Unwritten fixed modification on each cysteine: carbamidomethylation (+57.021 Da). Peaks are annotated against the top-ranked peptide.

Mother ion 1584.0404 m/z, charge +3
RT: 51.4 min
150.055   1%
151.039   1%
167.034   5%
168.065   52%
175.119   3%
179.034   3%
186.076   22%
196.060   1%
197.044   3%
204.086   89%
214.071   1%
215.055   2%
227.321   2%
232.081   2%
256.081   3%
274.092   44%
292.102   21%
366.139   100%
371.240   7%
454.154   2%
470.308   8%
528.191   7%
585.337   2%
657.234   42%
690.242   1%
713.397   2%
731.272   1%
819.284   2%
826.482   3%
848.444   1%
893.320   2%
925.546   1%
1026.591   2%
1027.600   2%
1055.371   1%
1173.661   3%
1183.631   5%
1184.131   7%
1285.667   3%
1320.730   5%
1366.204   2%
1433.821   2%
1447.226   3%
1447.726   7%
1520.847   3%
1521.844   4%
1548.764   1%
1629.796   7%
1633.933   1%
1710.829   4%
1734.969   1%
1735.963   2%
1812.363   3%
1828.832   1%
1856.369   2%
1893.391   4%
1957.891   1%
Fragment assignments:
175.119,y1 +R
371.240,y3 +PV
470.308,y4 +V
585.337,y5 +D
713.397,y6 +Q
826.482,y7 +L
925.546,y8 +V
1026.591,y9 +T
1173.661,y10 +F
1320.730,y11 +F
1433.821,y12 +L
1520.847,y13 +S
1633.933,y14 +L
1734.969,y15 +T
168.065,HexNAc-2H2O oxonium
186.076,HexNAc-H2O oxonium
204.086,HexNAc oxonium
274.092,NeuAc-H2O oxonium
292.102,NeuAc oxonium
366.139,HexHexNAc oxonium
528.191,Hex2HexNAc oxonium
657.234,HexHexNAcNeuAc oxonium
1183.631,Y1 2+
1366.204,Y3 2+
1447.226,Y4 2+
1027.600,y9 isotope
1184.131,Y1 2+ isotope
1447.726,Y4 2+ isotope
1521.844,y13 isotope
1735.963,y15 isotope
Possible sequences:
* VSNQTLSLFFTVLQDVPVR, glycosylated (about 2587 Da of glycan, composition uncertain) | 90%

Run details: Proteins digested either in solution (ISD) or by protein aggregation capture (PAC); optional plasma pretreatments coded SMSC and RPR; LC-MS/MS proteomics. Sample conditions: material: plasma. For digestion, trypsin was used. For these spectra the fragmentation method was HCD.